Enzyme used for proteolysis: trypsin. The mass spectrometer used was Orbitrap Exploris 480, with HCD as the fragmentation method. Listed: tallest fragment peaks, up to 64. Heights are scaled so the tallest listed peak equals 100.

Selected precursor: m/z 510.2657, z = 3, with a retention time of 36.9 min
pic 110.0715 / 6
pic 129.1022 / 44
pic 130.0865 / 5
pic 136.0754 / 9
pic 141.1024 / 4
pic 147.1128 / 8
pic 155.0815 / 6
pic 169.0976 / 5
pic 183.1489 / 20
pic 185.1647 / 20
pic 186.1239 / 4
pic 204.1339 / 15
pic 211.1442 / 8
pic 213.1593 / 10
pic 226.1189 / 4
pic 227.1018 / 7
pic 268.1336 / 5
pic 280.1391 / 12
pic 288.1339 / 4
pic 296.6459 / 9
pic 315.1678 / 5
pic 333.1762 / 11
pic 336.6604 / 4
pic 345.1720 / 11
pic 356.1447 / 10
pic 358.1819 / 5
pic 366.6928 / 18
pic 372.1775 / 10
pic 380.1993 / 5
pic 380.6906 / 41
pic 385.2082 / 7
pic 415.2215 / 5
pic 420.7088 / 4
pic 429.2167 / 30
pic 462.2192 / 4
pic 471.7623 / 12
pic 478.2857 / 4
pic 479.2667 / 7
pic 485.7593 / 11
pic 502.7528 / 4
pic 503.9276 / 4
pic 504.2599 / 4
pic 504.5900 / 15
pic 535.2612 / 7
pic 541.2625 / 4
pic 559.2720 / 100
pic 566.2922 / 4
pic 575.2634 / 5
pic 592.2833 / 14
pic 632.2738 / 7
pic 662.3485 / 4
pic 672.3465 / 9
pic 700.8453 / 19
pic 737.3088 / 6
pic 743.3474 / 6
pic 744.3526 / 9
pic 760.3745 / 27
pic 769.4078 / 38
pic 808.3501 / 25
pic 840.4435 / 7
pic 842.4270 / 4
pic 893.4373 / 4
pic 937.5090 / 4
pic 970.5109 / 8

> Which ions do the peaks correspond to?
147.1128 = y(1), 204.1339 = y(2), 333.1762 = y(3), 462.2192 = y(4), 559.2720 = y(5), 280.1391 = y(5)++, 769.4078 = y(7), 385.2082 = y(7)++, 840.4435 = y(8), 566.2922 = y(11)++, 700.8453 = y(14)++, 186.1239 = b(2), 535.2612 = b(5), 268.1336 = b(5)++, 592.2833 = b(6), 296.6459 = b(6)++, 345.1720 = b(7)++, 760.3745 = b(8), 380.6906 = b(8)++, 429.2167 = b(9)++, 970.5109 = b(10), 485.7593 = b(10)++, 129.1022 = y(1)-H2O, 130.0865 = y(1)-NH3, 315.1678 = y(3)-H2O, 541.2625 = y(5)-H2O, 169.0976 = b(2)-NH3, 575.2634 = b(6)-NH3, 288.1339 = b(6)-NH3++, 336.6604 = b(7)-NH3++, 743.3474 = b(8)-NH3, 372.1775 = b(8)-NH3++, 504.2599 = prec-H2O+++, 504.5900 = prec-NH3+++, 155.0815 = internal-GP, 183.1489 = internal-PI-CO, 211.1442 = internal-PI, 226.1189 = internal-GPA, 227.1018 = internal-PE, 356.1447 = internal-PEE, 110.0715 = immonium H

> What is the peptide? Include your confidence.
1) KGPN[+0.9840]HGPAPIPEEGK	95%